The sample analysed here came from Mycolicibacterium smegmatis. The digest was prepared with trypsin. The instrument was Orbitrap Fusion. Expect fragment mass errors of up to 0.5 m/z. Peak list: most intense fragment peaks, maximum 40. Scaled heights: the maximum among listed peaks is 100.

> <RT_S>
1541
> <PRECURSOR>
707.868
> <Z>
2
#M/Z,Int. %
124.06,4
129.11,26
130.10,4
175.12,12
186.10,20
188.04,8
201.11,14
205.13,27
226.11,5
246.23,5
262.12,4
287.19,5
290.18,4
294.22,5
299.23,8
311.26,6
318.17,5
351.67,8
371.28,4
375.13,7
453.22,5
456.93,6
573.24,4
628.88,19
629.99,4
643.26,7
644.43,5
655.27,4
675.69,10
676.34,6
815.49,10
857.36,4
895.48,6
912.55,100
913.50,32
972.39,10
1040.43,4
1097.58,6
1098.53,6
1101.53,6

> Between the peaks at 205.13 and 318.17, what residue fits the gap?
The spacing of 113.04 matches leucine or isoleucine (L/I), whose residue mass is 113.08.

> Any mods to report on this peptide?
Yes, as follows: oxidation on M2 and carbamidomethylation on C11.

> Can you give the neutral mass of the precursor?
1413.721 Da; that is (m/z − 1.00728) times 2.

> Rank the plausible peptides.
GM(+15.99)IGKPGAGVC(+57.02)PVR
Reliability: very high, 99%

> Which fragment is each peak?
175.12 [y1] | 371.28 [y3] | 815.49 [y8] | 912.55 [y9] | 456.93 [y9^2] | 1040.43 [y10] | 1097.58 [y11] | 205.13 [b2] | 318.17 [b3] | 375.13 [b4] | 895.48 [y9-17] | 290.18 [a3] | 913.50 [y9 13C]

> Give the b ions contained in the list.
b2, b3 and b4.